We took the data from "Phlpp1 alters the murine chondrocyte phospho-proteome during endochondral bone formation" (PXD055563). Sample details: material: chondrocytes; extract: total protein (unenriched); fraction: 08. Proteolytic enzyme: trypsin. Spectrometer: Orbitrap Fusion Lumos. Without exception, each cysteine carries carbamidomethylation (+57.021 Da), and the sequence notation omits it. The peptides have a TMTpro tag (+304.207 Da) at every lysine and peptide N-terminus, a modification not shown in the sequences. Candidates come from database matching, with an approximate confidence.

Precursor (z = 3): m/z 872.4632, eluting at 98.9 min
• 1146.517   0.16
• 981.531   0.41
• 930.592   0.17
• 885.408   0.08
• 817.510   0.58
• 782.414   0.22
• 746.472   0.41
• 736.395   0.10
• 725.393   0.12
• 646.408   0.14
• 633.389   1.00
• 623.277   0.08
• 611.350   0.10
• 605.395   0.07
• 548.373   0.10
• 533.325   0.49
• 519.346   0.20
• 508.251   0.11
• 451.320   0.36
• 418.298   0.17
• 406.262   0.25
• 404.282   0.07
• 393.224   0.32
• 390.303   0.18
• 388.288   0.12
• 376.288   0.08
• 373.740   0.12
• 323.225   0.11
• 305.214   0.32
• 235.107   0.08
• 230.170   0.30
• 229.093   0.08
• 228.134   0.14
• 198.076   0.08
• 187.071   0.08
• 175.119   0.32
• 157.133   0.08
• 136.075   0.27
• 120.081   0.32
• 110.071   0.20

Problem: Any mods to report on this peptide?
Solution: None to report.

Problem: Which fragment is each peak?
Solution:
y_1 +K 451.320
y_2 +C 611.350
y_4 +GG 725.393
y_5 +G 782.414
b_1 +T 406.262
b_2 +I 519.346
b_3 +N 633.389
b_4 +I 746.472
b_5 +A 817.510
b_6 +L 930.592
a_3 605.395
int GE 187.071
int IN 228.134
int NN 229.093
immonium F 120.081
whole tag 305.214

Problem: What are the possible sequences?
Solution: TINIALNNVGEDFQGGGCK (99%)